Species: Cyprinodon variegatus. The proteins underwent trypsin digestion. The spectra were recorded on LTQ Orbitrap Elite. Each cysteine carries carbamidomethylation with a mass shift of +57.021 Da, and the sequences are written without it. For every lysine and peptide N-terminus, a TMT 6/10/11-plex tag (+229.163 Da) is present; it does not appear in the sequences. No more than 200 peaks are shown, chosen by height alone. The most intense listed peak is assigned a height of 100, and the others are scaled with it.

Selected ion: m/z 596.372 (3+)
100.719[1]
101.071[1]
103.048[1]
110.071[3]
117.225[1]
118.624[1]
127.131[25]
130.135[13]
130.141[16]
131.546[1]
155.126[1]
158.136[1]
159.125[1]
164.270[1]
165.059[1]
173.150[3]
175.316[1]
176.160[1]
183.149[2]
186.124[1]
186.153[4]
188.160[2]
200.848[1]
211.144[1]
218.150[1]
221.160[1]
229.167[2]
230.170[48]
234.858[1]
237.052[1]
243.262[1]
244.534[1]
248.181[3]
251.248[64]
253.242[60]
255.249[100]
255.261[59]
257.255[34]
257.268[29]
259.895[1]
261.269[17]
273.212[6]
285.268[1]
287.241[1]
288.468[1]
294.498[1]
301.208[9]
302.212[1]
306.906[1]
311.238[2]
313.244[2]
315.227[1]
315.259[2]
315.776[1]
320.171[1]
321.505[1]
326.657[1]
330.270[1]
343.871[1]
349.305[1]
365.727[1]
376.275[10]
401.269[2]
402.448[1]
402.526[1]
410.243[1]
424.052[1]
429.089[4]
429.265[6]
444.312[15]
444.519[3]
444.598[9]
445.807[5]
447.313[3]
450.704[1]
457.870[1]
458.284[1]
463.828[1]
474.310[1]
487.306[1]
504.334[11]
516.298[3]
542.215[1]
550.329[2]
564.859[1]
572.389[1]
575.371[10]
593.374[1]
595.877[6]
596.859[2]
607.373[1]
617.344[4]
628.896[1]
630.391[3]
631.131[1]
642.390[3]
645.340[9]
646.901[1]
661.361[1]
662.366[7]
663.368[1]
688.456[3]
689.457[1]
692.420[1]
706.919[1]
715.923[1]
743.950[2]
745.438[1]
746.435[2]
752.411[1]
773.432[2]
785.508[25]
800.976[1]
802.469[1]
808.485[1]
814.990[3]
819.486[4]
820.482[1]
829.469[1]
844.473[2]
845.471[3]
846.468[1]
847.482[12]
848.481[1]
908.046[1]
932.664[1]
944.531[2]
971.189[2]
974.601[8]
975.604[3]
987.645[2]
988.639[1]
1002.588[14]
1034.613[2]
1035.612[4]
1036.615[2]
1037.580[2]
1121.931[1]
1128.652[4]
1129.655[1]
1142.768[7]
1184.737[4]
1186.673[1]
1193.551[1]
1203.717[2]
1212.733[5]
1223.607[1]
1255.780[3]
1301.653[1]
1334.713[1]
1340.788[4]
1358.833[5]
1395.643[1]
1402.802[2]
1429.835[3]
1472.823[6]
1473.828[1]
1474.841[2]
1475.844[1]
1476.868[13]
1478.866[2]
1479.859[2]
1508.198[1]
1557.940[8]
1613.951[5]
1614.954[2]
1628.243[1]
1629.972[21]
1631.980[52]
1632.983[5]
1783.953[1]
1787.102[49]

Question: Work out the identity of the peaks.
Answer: 376.275 y1 | 447.313 y2 | 504.334 y3 | 575.371 y4 | 688.456 y5 | 785.508 y6 | 1142.768 y7 | 1358.833 y9 | 743.950 y10 2+ | 301.208 b1 | 429.265 b2 | 516.298 b3 | 645.340 b4 | 1002.588 b5 | 550.329 b6 2+ | 1212.733 b7 | 642.390 b8 2+ | 1340.788 b9 | 487.306 y3-NH3 | 273.212 a1 | 401.269 a2 | 617.344 a4 | 974.601 a5 | 1184.737 a7 | 1787.102 precursor | 101.071 Q immonium | 230.170 whole tag | 127.131 reporter ion | 130.135 reporter ion | 130.141 reporter ion | 302.212 b1 13C | 689.457 y5 13C | 975.604 a5 13C

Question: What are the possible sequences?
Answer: AQSEKPLAGAK (confidence 0.99)

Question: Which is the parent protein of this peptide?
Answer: Adenosylhomocysteinase like 1 (A0A3Q2CCV2), residues 157 to 167.

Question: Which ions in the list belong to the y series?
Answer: y1, y2, y3, y4, y5, y6, y7, y9 and y10.

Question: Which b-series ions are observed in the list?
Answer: b1, b2, b3, b4, b5, b6, b7, b8 and b9.